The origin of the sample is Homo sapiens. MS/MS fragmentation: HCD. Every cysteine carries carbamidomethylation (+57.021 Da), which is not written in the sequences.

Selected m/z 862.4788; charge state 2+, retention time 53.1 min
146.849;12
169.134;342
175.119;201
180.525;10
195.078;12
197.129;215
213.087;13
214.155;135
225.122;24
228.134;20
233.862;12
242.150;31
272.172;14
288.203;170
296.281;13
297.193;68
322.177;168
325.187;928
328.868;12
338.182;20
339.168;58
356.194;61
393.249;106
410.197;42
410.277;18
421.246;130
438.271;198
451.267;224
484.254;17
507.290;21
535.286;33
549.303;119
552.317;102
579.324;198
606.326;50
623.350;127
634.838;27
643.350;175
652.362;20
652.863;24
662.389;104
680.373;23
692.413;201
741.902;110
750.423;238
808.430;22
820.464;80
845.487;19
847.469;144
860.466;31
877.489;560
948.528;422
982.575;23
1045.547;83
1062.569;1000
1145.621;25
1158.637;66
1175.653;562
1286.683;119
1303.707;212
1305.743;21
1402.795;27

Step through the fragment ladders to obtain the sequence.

The precursor ion at m/z 862.4788 carries charge 2+, so its neutral mass is 1722.943 Da.

Stepping through the y ions from the C-terminus, beginning from water plus a proton (19.018):
y1 175.119: +156.101 = R
y2 288.203: +113.084 = L/I
y3 451.267: +163.064 = Y
y4 579.324: +128.057 = Q
y5 692.413: +113.089 = L/I
y6 820.464: +128.051 = Q
y7 877.489: +57.025 = G
y8 948.528: +71.039 = A
y9 1062.569: +114.041 = N
y10 1175.653: +113.084 = L/I
y11 1303.707: +128.054 = Q
y12 1402.795: +99.088 = V
From: last y ion; to: whole peptide (MH+); difference: 321.16 = an unassigned stretch

With a proton (1.007) as the starting point, the b ladder from the N-terminus reads:
b(n) 225.122: +224.115 = an unassigned stretch
b(n) 322.177: +97.055 = P
b(n) 421.246: +99.069 = V
b(n) 549.303: +128.057 = Q
b(n) 662.389: +113.086 = L/I
b(n) 847.469: +185.080 = a mass that would fit A + N, or G + Q
b(n) 1145.621: +298.152 = an unassigned stretch

Result: [gap 224.115]PVQLNAGQLQYLR, incomplete where a mass is shown. Read L as L or I.

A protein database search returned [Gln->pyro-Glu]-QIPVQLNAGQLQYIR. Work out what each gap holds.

224.115: [Gln->pyro-Glu]-QI, 224.116 by calculation
The whole peptide comes to 1722.942 Da, against 1722.943 measured.

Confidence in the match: confident, 99%
Peaks accounted for: y1 (175.119); a2 (197.129); QL-CO internal (214.155); b2 (225.122); VQ internal (228.134); QL internal (242.150); y2 (288.203); b3 (322.177); PVQ internal (325.187); QLN internal (356.194); a4 (393.249); b4 (421.246); IPVQ internal (438.271); y3 (451.267); b5 (549.303); PVQLN internal (552.317); y4 (579.324); PVQLNA internal (623.350); y11(2+) (652.362); y11(2+) 13C (652.863); b6 (662.389); y5 (692.413); y13-NH3(2+) (741.902); y13(2+) (750.423); y6 (820.464); b8 (847.469); y7-NH3 (860.466); y7 (877.489); y8 (948.528); y9-NH3 (1045.547); y9 (1062.569); b11 (1145.621); y10-NH3 (1158.637); y10 (1175.653); y11-NH3 (1286.683); y11 (1303.707); y12 (1402.795)